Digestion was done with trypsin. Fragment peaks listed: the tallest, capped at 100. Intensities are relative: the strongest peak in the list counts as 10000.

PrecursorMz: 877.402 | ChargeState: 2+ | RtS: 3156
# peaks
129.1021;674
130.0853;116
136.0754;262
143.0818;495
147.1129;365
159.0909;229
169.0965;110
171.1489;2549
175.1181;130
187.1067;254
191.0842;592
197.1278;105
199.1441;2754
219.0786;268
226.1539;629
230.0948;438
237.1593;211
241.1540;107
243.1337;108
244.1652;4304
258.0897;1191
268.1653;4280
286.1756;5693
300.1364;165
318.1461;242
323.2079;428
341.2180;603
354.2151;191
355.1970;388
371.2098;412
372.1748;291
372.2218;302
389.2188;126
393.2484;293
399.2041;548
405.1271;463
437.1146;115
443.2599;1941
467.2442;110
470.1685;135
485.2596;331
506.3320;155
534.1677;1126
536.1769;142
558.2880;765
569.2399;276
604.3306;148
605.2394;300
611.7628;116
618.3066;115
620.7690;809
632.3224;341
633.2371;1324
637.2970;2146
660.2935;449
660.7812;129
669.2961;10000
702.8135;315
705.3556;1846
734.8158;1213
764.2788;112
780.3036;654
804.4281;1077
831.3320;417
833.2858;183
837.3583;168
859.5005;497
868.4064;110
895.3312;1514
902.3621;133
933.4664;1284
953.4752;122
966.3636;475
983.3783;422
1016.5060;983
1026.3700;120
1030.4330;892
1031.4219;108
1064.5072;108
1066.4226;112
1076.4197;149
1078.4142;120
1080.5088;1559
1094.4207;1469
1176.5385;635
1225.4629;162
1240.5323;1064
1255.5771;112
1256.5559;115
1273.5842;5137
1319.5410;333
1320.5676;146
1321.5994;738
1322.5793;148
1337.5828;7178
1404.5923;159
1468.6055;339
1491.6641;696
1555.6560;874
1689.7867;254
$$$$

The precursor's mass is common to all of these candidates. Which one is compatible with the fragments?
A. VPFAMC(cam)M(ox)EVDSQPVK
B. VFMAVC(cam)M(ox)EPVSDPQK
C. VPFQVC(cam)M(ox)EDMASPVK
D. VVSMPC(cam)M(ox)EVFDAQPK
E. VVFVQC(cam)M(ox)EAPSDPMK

It is D, VVSMPC(cam)M(ox)EVFDAQPK. Matched b and y ion counts: 2 for A, 2 for B, 2 for C, 17 for D and 3 for E.

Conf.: near certain
Fragment ions: [(129.1021, "y1-H2O"), (130.0853, "y1-NH3"), (147.1129, "y1"), (169.0965, "internal VS-H2O"), (171.1489, "a2"), (187.1067, "internal VS"), (191.0842, "internal SM-CO"), (199.1441, "b2"), (219.0786, "internal SM"), (226.1539, "y2-H2O"), (230.0948, "internal PC(cam)-CO"), (244.1652, "y2"), (258.0897, "internal PC(cam)"), (268.1653, "b3-H2O"), (286.1756, "b3"), (300.1364, "internal VSM-H2O"), (318.1461, "internal VSM"), (354.2151, "y3-H2O"), (355.1970, "y3-NH3"), (372.2218, "y3"), (399.2041, "b4-H2O"), (405.1271, "internal PC(cam)M(ox)"), (437.1146, "internal C(cam)M(ox)E"), (443.2599, "y4"), (534.1677, "internal PC(cam)M(ox)E"), (558.2880, "y5"), (611.7628, "y10-H2O++"), (620.7690, "y10++"), (633.2371, "internal PC(cam)M(ox)EV"), (637.2970, "y11-CH4SO++"), (660.2935, "y11-H2O++"), (660.7812, "y11-NH3++"), (669.2961, "y11++"), (702.8135, "y12-CH4SO++"), (705.3556, "y6"), (734.8158, "y12++"), (780.3036, "internal PC(cam)M(ox)EVF"), (804.4281, "y7"), (933.4664, "y8"), (1016.5060, "y9-CH4SO"), (1080.5088, "y9"), (1176.5385, "y10-CH4SO"), (1240.5323, "y10"), (1273.5842, "y11-CH4SO"), (1320.5676, "y11-NH3"), (1337.5828, "y11"), (1491.6641, "y13-CH4SO"), (1555.6560, "y13")]